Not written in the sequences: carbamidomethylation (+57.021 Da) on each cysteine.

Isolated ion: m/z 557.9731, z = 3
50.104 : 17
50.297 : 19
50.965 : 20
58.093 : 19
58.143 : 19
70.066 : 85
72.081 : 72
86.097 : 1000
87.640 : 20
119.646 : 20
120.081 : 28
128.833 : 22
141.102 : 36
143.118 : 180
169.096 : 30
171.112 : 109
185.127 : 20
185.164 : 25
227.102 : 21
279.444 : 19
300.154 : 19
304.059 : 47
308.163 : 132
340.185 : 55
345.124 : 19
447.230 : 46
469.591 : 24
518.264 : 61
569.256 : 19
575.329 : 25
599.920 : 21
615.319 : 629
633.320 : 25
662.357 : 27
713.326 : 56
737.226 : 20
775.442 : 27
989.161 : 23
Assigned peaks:
imm. P 70.066
imm. V 72.081
imm. L/I 86.097
imm. F 120.081
internal PA-CO 141.102
a2 143.118
internal PA 169.096
b2 171.112
b3 300.154
y6^2 308.163
y4 447.230
y5 518.264
y6 615.319
Top hit: GLEDFVLGLLPAQSGR, 0.90
Modifications: none; Calculated mass: 1670.8992 Da; Error: -1.0 ppm; Explained intensity: 79%; From protein: 2',3'-cyclic-nucleotide 3'-phosphodiesterase (CNAG_00933, J9VP34); Residues: 119-134; Taxon: Cryptococcus neoformans; Residues whose order the peaks leave open: G1-L2, D4-L10, Q13-R16

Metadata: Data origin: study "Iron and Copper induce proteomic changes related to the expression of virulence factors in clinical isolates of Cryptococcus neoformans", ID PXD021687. Species: Cryptococcus neoformans VNI. Experimental condition: strain: clinical isolate 2807 (VNI); material: cytoplasmic protein extract of yeast cells; medium: minimal medium. Digestion protease: trypsin. The experiment used Q Exactive HF as its mass spectrometer.